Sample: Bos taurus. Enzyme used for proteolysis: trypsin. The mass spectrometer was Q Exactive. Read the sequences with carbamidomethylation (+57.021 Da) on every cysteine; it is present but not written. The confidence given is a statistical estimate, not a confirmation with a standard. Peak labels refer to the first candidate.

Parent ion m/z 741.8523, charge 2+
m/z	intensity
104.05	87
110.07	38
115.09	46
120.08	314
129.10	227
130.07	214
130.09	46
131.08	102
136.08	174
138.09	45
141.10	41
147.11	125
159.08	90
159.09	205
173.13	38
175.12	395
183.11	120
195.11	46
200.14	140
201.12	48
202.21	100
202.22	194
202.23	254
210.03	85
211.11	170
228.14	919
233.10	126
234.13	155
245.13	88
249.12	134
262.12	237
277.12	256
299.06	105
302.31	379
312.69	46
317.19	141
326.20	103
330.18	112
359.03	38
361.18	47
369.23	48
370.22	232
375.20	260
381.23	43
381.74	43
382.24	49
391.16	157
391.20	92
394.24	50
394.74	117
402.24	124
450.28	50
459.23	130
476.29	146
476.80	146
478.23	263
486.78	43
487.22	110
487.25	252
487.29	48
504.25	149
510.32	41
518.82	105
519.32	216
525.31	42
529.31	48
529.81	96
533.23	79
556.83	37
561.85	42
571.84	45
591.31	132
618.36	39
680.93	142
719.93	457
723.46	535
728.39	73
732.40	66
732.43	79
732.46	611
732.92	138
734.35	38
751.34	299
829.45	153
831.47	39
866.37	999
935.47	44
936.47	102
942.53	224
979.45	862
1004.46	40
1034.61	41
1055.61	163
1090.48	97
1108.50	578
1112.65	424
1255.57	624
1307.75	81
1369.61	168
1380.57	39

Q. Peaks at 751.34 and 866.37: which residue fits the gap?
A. The gap comes to 115.03. The residue that fits is aspartate (D), residue mass 115.03.

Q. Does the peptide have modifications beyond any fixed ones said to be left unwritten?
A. No reportable modification.

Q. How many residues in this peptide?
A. Its length is 12 residues.

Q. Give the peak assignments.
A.
120.08,imm. F
175.12,y1
200.14,a2
211.11,b2-NH3
228.14,b2
375.20,b3
391.16,int. NFE
391.20,y3
478.23,y4
487.22,b4-NH3
504.25,b4
591.31,y5
751.34,y6
866.37,y7
979.45,y8
1090.48,y9-H2O
1108.50,y9
1255.57,y10
1369.61,y11

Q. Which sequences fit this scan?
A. INFEIDCLSSER, very strong

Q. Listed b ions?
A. b2, b3 and b4.

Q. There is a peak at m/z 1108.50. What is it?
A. The peak at m/z 1108.50 is the ion y9, which here means the last 9 residues (EIDCLSSER), charge 1+.

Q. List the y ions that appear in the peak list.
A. y1, y3, y4, y5, y6, y7, y8, y9, y10 and y11.

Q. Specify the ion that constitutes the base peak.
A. That peak, m/z 866.37, is y7: the last 7 residues (DCLSSER), charge 1+.